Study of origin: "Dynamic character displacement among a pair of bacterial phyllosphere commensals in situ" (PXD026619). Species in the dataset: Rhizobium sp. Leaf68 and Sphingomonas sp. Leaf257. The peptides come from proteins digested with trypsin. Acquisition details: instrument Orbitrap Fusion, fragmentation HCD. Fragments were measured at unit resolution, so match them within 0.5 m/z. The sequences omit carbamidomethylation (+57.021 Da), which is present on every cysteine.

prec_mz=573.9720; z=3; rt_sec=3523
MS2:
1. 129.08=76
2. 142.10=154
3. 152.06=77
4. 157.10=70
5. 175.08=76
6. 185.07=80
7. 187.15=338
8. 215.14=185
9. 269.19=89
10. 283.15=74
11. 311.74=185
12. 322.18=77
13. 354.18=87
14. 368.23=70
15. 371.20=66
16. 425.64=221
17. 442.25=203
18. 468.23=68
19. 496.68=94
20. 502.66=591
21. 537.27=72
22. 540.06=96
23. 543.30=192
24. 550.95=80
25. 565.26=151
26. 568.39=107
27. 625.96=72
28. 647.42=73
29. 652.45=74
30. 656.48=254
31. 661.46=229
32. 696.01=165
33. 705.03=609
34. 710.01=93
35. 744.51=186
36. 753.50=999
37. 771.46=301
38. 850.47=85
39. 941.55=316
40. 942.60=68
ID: LTPSADGHGIDLTGPIR (0.99)
Formula: C74H122N22O25 | Bonds covered: 11 of 16 | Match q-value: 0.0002
Peaks accounted for:
ion	m/z
y1-H2O	157.10
y1	175.08
a2	187.15
b2	215.14
y3-NH3	368.23
a4	371.20
y4	442.25
y15^3	502.66
y10^2	540.06
y5	543.30
y12^2	625.96
y13-H2O^2	652.45
y6	656.48
y13^2	661.46
y14-H2O^2	696.01
y14^2	705.03
y15-H2O^2	744.51
y15^2	753.50
y7	771.46
y9	941.55
y9 M+1	942.60